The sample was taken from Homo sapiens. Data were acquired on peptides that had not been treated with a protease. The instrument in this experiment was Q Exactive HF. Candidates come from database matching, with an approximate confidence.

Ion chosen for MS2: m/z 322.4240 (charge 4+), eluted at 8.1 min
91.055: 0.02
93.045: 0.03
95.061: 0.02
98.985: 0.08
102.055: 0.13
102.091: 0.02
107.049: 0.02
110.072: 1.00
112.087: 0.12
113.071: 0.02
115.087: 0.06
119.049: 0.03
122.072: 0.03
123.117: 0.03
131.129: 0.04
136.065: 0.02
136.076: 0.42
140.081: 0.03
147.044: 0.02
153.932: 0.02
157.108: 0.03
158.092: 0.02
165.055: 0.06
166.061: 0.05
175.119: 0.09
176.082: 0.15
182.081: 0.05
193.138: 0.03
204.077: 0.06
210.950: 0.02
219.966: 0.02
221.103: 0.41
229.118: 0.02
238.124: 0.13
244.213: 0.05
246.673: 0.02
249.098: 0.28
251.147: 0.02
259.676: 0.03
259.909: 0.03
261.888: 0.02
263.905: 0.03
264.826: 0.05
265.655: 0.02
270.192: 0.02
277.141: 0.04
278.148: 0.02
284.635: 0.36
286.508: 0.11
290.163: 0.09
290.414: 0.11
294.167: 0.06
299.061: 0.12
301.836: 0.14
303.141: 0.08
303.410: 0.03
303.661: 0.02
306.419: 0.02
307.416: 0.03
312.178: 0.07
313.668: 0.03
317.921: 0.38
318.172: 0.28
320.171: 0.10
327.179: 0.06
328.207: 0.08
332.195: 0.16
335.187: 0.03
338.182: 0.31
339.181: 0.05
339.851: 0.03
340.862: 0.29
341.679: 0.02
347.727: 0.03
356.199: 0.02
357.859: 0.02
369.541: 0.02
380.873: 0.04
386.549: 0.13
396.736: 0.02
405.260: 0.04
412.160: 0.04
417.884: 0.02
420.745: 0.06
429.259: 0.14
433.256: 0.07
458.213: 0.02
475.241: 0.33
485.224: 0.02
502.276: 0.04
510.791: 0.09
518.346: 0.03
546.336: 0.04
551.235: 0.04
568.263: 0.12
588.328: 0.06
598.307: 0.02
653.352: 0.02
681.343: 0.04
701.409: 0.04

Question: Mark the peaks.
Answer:
102.055 → a_1
110.072 → imm H
112.087 → imm R-NH3
136.076 → imm Y
182.081 → y_1
238.124 → y_3^2
249.098 → b_2-H2O
270.192 → int(RL)
284.635 → b_4-H2O^2
286.508 → y_6^3
290.163 → y_8^4
290.414 → y_8^4 13C
294.167 → int(HR)
317.921 → precursor-H2O^4
318.172 → precursor-H2O^4 13C
320.171 → y_2-H2O
338.182 → y_2
340.862 → y_7^3
386.549 → y_8^3
412.160 → b_3-H2O
420.745 → y_6-NH3^2
429.259 → y_6^2
433.256 → int(YRL)
458.213 → y_3-NH3
475.241 → y_3
502.276 → y_7-NH3^2
510.791 → y_7^2
546.336 → int(YRLL)
568.263 → b_4-H2O
588.328 → y_4
681.343 → b_5-H2O
701.409 → y_5

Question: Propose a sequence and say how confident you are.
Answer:
* EHYRLLHRY	very high